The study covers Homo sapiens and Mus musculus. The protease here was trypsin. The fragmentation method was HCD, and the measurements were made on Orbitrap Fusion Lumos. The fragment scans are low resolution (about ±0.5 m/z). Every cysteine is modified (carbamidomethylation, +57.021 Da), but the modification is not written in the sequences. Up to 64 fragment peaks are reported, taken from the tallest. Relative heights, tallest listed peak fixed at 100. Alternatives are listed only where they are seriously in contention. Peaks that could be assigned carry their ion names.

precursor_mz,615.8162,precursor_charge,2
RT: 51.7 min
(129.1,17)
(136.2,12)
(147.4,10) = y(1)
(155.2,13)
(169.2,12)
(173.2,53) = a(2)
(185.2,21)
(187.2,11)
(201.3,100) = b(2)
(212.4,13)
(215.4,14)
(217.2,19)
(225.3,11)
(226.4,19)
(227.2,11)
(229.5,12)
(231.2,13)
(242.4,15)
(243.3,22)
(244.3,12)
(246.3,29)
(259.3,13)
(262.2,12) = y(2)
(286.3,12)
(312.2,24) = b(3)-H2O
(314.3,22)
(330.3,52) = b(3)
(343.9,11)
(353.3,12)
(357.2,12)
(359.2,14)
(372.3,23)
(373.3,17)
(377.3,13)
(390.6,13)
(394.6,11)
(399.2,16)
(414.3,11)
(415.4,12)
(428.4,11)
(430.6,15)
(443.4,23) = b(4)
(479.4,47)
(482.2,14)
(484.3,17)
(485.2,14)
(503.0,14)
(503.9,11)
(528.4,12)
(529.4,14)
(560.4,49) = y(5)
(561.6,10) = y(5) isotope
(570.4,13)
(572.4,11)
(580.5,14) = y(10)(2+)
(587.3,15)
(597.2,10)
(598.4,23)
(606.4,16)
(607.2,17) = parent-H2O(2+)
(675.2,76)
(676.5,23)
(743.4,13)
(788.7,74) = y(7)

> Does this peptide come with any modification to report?
Modifications to report: none.

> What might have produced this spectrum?
AEELLDGIQDK - very strong, 99%

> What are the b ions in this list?
b2, b3 and b4.

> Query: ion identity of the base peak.
m/z 201.3 is assigned as b(2), that is, the first 2 residues (AE), charge 1+.

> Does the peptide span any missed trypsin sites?
There are none.

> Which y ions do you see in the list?
y1, y2, y5, y7 and y10.